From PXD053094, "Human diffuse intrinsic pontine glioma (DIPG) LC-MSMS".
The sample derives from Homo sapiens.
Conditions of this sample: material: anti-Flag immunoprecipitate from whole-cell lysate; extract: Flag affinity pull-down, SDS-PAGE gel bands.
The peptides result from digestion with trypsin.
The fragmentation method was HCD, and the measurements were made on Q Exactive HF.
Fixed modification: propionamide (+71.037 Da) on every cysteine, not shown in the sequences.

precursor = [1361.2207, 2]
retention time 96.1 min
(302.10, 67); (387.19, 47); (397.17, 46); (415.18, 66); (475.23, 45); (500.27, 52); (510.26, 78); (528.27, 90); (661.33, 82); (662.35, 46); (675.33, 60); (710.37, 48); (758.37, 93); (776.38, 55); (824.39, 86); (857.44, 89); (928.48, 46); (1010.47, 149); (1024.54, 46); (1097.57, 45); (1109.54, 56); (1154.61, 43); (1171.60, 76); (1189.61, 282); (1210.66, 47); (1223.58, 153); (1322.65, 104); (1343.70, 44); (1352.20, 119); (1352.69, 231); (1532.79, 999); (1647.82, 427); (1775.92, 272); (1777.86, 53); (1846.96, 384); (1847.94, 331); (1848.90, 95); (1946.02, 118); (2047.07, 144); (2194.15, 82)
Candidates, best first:
1. EGDLLFTVAKDPIVNVWYSVNGER	90%
Modified residues: none
Elemental formula: C124H189N31O38
Monoisotopic mass: 2720.3810 Da
Precursor mass error: +16.8 ppm
Backbone bonds with an ion: 16 of 23
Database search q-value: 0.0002
Protein match: Eukaryotic translation initiation factor 3 subunit I (EIF3I, Q13347)
Location: 21-44
Neutral mass: 2720.427 Da
Residues the ladder does not order: E1-D3, P12-I13, S19-V20, N21-R24
Peak annotations:
302.10: b(3)
387.19: a(4)
397.17: b(4)-18
415.18: b(4)
475.23: y(4)
500.27: a(5)
510.26: b(5)-18
528.27: b(5)
661.33: y(6)
675.33: b(6)
758.37: b(7)-18
776.38: b(7)
824.39: y(7)
857.44: b(8)-18
928.48: b(9)-18
1010.47: y(8)
1097.57: y(19)(2+)
1109.54: y(9)
1171.60: b(11)-18
1189.61: b(11)
1210.66: y(21)(2+)
1223.58: y(10)
1322.65: y(11)
1352.20: prec-18(2+)
1352.69: prec-17(2+)
1532.79: y(13)
1647.82: y(14)
1775.92: y(15)
1846.96: y(16)
1946.02: y(17)
2047.07: y(18)
2194.15: y(19)